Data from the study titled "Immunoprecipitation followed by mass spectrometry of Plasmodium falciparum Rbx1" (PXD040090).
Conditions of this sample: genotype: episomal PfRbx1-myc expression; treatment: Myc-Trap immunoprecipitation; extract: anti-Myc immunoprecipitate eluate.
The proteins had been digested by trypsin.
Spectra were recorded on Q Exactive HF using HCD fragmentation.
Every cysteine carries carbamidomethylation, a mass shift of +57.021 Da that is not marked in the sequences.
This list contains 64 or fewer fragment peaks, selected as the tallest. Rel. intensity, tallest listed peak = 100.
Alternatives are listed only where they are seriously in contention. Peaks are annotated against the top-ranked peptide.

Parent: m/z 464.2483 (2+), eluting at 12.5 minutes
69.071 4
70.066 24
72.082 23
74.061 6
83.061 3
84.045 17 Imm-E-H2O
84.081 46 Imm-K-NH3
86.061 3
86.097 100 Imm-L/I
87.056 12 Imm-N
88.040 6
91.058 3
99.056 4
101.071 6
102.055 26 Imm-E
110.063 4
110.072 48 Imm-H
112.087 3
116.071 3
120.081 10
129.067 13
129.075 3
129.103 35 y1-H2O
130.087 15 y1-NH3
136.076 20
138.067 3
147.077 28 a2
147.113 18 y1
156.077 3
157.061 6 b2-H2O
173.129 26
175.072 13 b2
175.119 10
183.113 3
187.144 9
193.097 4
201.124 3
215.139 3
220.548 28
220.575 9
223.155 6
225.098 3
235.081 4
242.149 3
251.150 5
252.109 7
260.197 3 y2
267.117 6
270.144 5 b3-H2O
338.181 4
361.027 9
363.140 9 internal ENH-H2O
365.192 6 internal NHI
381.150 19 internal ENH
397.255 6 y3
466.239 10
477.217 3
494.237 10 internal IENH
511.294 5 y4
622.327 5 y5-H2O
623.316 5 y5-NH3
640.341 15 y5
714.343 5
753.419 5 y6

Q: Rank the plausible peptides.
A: SSIENHIK
Reliability: secure

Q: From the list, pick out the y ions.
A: y1, y2, y3, y4, y5 and y6.

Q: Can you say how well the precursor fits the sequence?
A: Calculated m/z 464.2483 implies an error of -0.1 ppm.

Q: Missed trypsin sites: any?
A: The peptide contains none.